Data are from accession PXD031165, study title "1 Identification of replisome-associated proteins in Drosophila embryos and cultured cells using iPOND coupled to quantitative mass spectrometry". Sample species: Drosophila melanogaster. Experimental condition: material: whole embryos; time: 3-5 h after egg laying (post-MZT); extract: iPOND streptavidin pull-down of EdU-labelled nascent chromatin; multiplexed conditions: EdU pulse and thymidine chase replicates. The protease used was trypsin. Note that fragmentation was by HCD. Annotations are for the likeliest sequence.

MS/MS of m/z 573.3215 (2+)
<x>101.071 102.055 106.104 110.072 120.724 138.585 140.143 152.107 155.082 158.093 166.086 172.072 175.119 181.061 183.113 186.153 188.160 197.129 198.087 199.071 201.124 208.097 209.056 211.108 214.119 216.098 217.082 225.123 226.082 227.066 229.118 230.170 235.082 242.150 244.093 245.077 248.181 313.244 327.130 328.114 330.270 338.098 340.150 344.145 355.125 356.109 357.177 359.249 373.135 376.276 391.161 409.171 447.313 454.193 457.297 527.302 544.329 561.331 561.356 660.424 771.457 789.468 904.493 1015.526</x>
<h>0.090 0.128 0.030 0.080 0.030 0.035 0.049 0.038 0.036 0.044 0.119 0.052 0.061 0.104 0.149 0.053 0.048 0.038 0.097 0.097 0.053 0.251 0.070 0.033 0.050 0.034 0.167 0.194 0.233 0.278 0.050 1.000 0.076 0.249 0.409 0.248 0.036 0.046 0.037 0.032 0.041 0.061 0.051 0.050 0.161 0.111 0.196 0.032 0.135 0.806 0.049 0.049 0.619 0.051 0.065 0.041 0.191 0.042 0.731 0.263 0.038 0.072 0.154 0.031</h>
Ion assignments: 376.276 -> y1 +K(+229.16), 447.313 -> y2 +A, 561.356 -> y3 +N, 660.424 -> y4 +V, 789.468 -> y5 +E, 904.493 -> y6 +D, 242.150 -> b2 +IQ, 357.177 -> b3 +D, 359.249 -> y1-NH3, 544.329 -> y3-NH3, 771.457 -> y5-H2O, 1015.526 -> y7-NH3, 225.123 -> b2-NH3, 340.150 -> b3-NH3, 201.124 -> internal EV-CO, 211.108 -> internal EV-H2O, 214.119 -> internal VN, 216.098 -> internal QD-CO, 217.082 -> internal DE-CO, 227.066 -> internal DE-H2O, 229.118 -> internal EV, 244.093 -> internal QD, 245.077 -> internal DE, 344.145 -> internal DEV, 355.125 -> internal QDE-H2O, 373.135 -> internal QDE, 101.071 -> Imm-Q, 102.055 -> Imm-E, 230.170 -> intact tag
Best candidate: IQDEVNAK(+229.16)
Match confidence: confident
PTMs: a TMT 6/10/11-plex tag on K8
Theoretical neutral mass: 1144.6291 Da
Intensity explained: 73%
Bond coverage: 6 of 7
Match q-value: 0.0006
Neutral mass: 1144.628 Da
Residues whose order the peaks leave open: I1-Q2